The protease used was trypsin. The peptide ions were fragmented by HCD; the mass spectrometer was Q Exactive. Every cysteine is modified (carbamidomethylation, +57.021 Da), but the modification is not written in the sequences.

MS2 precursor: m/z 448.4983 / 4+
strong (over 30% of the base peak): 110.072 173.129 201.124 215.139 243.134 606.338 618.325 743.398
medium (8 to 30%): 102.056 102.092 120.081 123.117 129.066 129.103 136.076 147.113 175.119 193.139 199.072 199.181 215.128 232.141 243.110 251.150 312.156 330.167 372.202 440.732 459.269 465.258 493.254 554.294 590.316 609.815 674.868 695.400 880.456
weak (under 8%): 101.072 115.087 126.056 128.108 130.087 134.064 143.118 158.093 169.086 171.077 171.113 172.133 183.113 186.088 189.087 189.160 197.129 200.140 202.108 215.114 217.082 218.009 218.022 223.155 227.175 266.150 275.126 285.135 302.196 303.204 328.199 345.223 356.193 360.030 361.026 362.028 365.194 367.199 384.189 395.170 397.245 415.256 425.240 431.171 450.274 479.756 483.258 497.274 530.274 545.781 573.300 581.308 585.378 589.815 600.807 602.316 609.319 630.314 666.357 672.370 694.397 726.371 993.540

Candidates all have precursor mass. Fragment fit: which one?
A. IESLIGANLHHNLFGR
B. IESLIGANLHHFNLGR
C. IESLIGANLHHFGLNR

Best fit: B
b and y ions matched: 15 for A, 17 for B and 15 for C.

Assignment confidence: very strong, 99%
Peak identities:
173.129 int(SL-CO)
618.325 y11^2+
743.398 y6
215.139 a2
110.072 imm H
606.338 y5
243.134 b2
201.124 int(SL)
674.868 y12^2+
120.081 imm F
440.732 y7^2+
880.456 y7
312.156 b3-H2O
243.110 int(GAN)
372.202 y6^2+
459.269 y4
330.167 b3
199.181 int(LI-CO)
175.119 y1
554.294 y9^2+
609.815 y11-NH3^2+
199.072 int(ES-H2O)
102.056 imm E
232.141 y2
251.150 int(LH)
590.316 y10^2+ isotope
129.066 int(GA)
356.193 int(IGAN)
275.126 int(HH)
328.199 y3-NH3
171.113 int(IG)
217.082 int(ES)
589.815 y10^2+
497.274 y8^2+
425.240 b4-H2O
345.223 y3
101.072 int(GA-CO)
666.357 y12-NH3^2+
189.087 int(ES-CO)
545.781 y9-NH3^2+
186.088 int(AN)
143.118 int(IG-CO)
158.093 y1-NH3
726.371 y6-NH3
285.135 int(HF)
365.194 int(NLH)
183.113 int(SL-H2O)
227.175 int(LI)
993.540 y8
223.155 int(LH-CO)
215.114 y2-NH3